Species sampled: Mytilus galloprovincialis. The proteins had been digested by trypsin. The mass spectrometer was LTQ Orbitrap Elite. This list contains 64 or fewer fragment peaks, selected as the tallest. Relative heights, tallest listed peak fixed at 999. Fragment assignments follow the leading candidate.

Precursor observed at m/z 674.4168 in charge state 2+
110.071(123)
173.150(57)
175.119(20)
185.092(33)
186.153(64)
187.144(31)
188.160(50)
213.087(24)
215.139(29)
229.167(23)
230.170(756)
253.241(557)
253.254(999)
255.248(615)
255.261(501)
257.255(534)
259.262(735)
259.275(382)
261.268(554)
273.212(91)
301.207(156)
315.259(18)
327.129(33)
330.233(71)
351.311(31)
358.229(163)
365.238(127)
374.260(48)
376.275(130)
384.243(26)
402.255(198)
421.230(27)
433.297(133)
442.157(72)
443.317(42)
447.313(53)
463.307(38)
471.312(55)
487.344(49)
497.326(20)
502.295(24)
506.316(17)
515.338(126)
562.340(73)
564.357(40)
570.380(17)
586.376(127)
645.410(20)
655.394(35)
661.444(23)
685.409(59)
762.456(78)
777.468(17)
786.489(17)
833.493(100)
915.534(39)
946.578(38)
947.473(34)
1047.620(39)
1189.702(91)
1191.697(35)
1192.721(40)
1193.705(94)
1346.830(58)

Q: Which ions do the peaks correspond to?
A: 376.28 is y1, 433.30 is y2, 562.34 is y3, 762.46 is y5, 833.49 is y6, 946.58 is y7, 1047.62 is y8, 301.21 is b1, 402.26 is b2, 515.34 is b3, 586.38 is b4, 786.49 is b6, 915.53 is b7, 384.24 is b2-H2O, 497.33 is b3-H2O, 655.39 is b5-H2O, 273.21 is a1, 374.26 is a2, 487.34 is a3, 230.17 is intact tag

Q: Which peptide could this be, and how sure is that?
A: [TMT6plex]-ATIASLEGK[TMT6plex] 0.99

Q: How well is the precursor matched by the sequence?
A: The theoretical value, m/z 674.4160, yields a relative error of +1.1 ppm.

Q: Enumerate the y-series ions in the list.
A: y1, y2, y3, y5, y6, y7 and y8.